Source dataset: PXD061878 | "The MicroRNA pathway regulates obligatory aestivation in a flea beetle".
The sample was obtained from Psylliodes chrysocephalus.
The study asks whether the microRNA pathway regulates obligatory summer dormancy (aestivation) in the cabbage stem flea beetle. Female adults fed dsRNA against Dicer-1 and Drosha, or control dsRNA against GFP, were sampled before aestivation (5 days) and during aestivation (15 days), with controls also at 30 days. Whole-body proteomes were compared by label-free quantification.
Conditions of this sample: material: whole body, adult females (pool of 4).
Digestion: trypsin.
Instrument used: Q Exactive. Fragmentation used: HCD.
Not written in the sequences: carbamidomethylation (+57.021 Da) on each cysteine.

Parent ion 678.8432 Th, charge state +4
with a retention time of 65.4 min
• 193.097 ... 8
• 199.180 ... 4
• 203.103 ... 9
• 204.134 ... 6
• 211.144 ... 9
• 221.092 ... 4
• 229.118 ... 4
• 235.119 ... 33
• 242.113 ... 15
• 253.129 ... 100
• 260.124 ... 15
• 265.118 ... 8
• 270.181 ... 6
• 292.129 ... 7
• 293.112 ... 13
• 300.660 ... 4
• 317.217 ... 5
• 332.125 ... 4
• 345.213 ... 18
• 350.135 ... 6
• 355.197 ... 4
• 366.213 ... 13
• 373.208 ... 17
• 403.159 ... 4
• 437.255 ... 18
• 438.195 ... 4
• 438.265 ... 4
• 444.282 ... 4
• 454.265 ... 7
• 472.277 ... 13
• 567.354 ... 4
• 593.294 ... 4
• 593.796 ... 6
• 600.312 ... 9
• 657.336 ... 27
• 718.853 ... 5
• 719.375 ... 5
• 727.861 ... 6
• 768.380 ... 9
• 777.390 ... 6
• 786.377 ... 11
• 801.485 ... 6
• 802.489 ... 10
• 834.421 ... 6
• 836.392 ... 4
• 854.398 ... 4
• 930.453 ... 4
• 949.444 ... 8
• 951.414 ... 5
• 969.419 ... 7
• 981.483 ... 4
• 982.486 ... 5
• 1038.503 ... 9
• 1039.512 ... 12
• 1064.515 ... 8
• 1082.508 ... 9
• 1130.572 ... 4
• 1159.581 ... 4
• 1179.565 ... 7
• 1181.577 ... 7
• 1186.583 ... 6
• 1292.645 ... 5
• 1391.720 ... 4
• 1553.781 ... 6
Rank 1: TTGIVLDSGDGVTHTVPIYEGYALPH (confidence 0.99)
Mass error: -0.2 ppm
Share of listed intensity explained: 71%
Neutral mass: 2711.344 Da
Assigned peaks:
• 193.097 ... 8 <int(GY-CO)>
• 199.180 ... 4 <?>
• 203.103 ... 9 <b2>
• 204.134 ... 6 <?>
• 211.144 ... 9 <int(PI)>
• 221.092 ... 4 <int(GY)>
• 229.118 ... 4 <int(LD)>
• 235.119 ... 33 <y2-H2O>
• 242.113 ... 15 <b3-H2O>
• 253.129 ... 100 <y2>
• 260.124 ... 15 <b3>
• 265.118 ... 8 <int(YE-CO)>
• 270.181 ... 6 <int(GIV)>
• 292.129 ... 7 <int(GYA)>
• 293.112 ... 13 <int(YE)>
• 300.660 ... 4 <y5++>
• 317.217 ... 5 <?>
• 332.125 ... 4 <int(YEG-H2O)>
• 345.213 ... 18 <a4>
• 350.135 ... 6 <int(YEG)>
• 355.197 ... 4 <b4-H2O>
• 366.213 ... 13 <y3>
• 373.208 ... 17 <b4>
• 403.159 ... 4 <?>
• 437.255 ... 18 <y4>
• 438.195 ... 4 <?>
• 438.265 ... 4 <?>
• 444.282 ... 4 <a5>
• 454.265 ... 7 <b5-H2O>
• 472.277 ... 13 <b5>
• 567.354 ... 4 <b6-H2O>
• 593.294 ... 4 <?>
• 593.796 ... 6 <?>
• 600.312 ... 9 <y5>
• 657.336 ... 27 <y6>
• 718.853 ... 5 <b15-H2O++>
• 719.375 ... 5 <?>
• 727.861 ... 6 <b15++>
• 768.380 ... 9 <?>
• 777.390 ... 6 <b16++>
• 786.377 ... 11 <y7>
• 801.485 ... 6 <?>
• 802.489 ... 10 <?>
• 834.421 ... 6 <?>
• 836.392 ... 4 <?>
• 854.398 ... 4 <?>
• 930.453 ... 4 <?>
• 949.444 ... 8 <y8>
• 951.414 ... 5 <?>
• 969.419 ... 7 <?>
• 981.483 ... 4 <?>
• 982.486 ... 5 <?>
• 1038.503 ... 9 <?>
• 1039.512 ... 12 <?>
• 1064.515 ... 8 <?>
• 1082.508 ... 9 <?>
• 1130.572 ... 4 <?>
• 1159.581 ... 4 <y10>
• 1179.565 ... 7 <?>
• 1181.577 ... 7 <?>
• 1186.583 ... 6 <?>
• 1292.645 ... 5 <?>
• 1391.720 ... 4 <?>
• 1553.781 ... 6 <b16>